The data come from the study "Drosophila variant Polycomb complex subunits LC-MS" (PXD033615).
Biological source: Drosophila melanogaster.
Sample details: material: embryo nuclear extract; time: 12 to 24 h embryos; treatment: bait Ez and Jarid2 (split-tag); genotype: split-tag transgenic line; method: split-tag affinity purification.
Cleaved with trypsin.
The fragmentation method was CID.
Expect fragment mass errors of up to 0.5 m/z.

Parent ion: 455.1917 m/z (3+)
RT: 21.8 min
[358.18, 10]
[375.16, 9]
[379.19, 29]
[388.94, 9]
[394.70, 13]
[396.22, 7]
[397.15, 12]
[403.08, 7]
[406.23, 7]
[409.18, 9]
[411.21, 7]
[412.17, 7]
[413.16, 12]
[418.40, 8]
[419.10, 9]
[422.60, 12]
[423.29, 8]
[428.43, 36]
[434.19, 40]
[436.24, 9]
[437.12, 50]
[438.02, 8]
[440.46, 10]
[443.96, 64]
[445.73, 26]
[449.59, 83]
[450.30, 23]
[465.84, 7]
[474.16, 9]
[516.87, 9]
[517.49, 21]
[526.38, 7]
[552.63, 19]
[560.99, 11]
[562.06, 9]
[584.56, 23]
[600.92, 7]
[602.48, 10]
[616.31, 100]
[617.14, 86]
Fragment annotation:
y8(2+)	474.16
b9(2+)	516.87
b11(2+)	616.31
precursor-18(3+)	449.59
Best match: [Gln->pyro-Glu]-QAAYHGM[Oxidation]HHAQN (prob. 0.90)
Modifications: cyclisation to pyroglutamate on the N-terminus and oxidation on M7 | Formula: C57H78N20O18S | Monoisotopic mass: 1362.5524 Da | Error: +0.7 ppm | Matched intensity: 24% | Bonds covered: 3 of 11 | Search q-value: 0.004 | Measured neutral mass: 1362.553 Da | Order taken from the database: Q1-Y4, H5-H9, A10-Q11